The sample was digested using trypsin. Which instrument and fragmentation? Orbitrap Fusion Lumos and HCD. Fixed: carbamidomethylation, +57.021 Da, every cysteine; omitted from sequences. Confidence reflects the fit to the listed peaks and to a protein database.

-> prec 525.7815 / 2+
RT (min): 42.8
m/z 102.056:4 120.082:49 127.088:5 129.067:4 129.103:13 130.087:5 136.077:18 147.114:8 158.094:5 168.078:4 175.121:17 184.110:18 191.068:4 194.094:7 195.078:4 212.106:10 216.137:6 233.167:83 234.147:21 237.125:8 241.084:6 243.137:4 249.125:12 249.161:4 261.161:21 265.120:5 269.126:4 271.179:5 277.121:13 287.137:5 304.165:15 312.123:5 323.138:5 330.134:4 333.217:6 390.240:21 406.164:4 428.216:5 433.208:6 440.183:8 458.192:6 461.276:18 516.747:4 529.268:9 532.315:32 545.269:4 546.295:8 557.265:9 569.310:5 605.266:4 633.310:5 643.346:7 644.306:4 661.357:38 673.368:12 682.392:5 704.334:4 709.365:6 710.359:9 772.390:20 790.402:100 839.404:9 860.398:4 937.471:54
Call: IFEEAAGVSK
ID confidence: very high, 99%
PTMs: none | Elemental formula: C47H75N11O16 | Monoisotopic mass: 1049.5393 Da | Precursor mass error: +8.7 ppm | Backbone bonds with an ion: 9 of 9
Fragment ions:
m/z 102.056:4 [immonium E] 120.082:49 [immonium F] 127.088:5 [unknown] 129.067:4 [internal-AG] 129.103:13 [y1-H2O] 130.087:5 [y1-NH3] 136.077:18 [unknown] 147.114:8 [y1] 158.094:5 [unknown] 168.078:4 [unknown] 175.121:17 [unknown] 184.110:18 [unknown] 191.068:4 [unknown] 194.094:7 [unknown] 195.078:4 [unknown] 212.106:10 [unknown] 216.137:6 [y2-H2O] 233.167:83 [a2] 234.147:21 [y2] 237.125:8 [unknown] 241.084:6 [unknown] 243.137:4 [unknown] 249.125:12 [internal-FE-CO] 249.161:4 [unknown] 261.161:21 [b2] 265.120:5 [unknown] 269.126:4 [unknown] 271.179:5 [unknown] 277.121:13 [internal-FE] 287.137:5 [unknown] 304.165:15 [unknown] 312.123:5 [internal-EEA-H2O] 323.138:5 [unknown] 330.134:4 [internal-EEA] 333.217:6 [y3] 390.240:21 [y4] 406.164:4 [internal-FEE] 428.216:5 [unknown] 433.208:6 [unknown] 440.183:8 [unknown] 458.192:6 [unknown] 461.276:18 [y5] 516.747:4 [unknown] 529.268:9 [unknown] 532.315:32 [y6] 545.269:4 [unknown] 546.295:8 [unknown] 557.265:9 [unknown] 569.310:5 [unknown] 605.266:4 [unknown] 633.310:5 [unknown] 643.346:7 [y7-H2O] 644.306:4 [unknown] 661.357:38 [y7] 673.368:12 [unknown] 682.392:5 [unknown] 704.334:4 [unknown] 709.365:6 [unknown] 710.359:9 [unknown] 772.390:20 [y8-H2O] 790.402:100 [y8] 839.404:9 [unknown] 860.398:4 [unknown] 937.471:54 [y9]